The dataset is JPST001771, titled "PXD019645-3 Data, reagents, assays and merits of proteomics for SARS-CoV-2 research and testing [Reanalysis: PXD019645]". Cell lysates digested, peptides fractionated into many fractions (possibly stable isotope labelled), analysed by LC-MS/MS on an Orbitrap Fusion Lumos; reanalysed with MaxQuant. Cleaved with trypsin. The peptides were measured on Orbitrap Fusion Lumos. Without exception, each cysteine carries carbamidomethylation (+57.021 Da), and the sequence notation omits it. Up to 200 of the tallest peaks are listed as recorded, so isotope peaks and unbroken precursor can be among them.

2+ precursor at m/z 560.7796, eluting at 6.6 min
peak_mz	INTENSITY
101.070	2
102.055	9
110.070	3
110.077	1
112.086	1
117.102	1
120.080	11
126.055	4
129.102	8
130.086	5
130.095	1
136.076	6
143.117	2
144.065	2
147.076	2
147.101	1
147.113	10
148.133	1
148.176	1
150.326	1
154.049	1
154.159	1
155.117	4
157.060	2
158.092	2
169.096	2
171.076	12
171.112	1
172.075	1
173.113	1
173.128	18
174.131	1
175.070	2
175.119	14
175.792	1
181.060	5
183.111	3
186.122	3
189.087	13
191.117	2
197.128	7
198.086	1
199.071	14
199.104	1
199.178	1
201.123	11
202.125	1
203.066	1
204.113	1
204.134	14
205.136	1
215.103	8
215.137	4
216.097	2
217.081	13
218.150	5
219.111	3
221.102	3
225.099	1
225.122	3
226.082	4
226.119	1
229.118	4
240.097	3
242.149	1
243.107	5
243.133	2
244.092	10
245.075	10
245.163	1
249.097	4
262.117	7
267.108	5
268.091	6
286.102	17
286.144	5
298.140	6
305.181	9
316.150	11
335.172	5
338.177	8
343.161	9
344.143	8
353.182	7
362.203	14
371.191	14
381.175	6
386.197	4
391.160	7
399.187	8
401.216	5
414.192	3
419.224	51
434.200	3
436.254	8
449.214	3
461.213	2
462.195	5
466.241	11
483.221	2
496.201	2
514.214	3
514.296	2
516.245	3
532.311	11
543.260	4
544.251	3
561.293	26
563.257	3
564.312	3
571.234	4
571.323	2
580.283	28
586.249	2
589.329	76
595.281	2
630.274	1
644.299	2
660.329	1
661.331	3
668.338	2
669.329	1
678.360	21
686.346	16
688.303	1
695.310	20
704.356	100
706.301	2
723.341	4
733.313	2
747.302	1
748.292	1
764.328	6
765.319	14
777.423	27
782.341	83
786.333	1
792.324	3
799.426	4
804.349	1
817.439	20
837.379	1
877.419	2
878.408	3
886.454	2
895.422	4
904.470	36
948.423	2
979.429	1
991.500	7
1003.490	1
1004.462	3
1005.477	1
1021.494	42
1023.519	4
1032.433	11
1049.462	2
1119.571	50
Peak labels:
m/z 147.113: y1 +K
m/z 204.134: y2 +G
m/z 305.181: y3 +T
m/z 362.203: y4 +G
m/z 419.224: y5 +G
m/z 532.311: y6 +L
m/z 589.329: y7 +G
m/z 704.356: y8 +D
m/z 817.439: y9 +L
m/z 904.470: y10 +S
m/z 991.500: y11 +S
m/z 217.081: b2 +ES
m/z 129.102: y1-18
m/z 130.086: y1-17
m/z 186.122: y2-18
m/z 401.216: y5-18
m/z 514.296: y6-18
m/z 571.323: y7-18
m/z 686.346: y8-18
m/z 799.426: y9-18
m/z 886.454: y10-18
m/z 199.071: b2-18
m/z 286.102: b3-18
m/z 399.187: b4-18
m/z 514.214: b5-18
m/z 571.234: b6-18
m/z 102.055: a1
m/z 189.087: a2
m/z 143.117: internal GL-28
m/z 147.076: internal SS-28
m/z 157.060: internal SS-18
m/z 171.112: internal GL
m/z 173.128: internal SL-28
m/z 175.070: internal SS
m/z 183.111: internal SL-18
m/z 198.086: internal GGT-18
m/z 201.123: internal SL
m/z 216.097: internal GGT
m/z 229.118: internal LD
m/z 298.140: internal SLD-18
m/z 316.150: internal SLD
m/z 343.161: internal DGLG
m/z 174.131: internal SL-28 M+1
m/z 202.125: internal SL M+1
m/z 205.136: y2 M+1
Top hit: ESSLDGLGGTGK
Posterior probability: 0.99
Formula: C45H77N13O20
Theoretical neutral mass: 1119.5408 Da
Precursor mass error: +3.4 ppm
Measured neutral mass: 1119.545 Da
Order taken from the database: none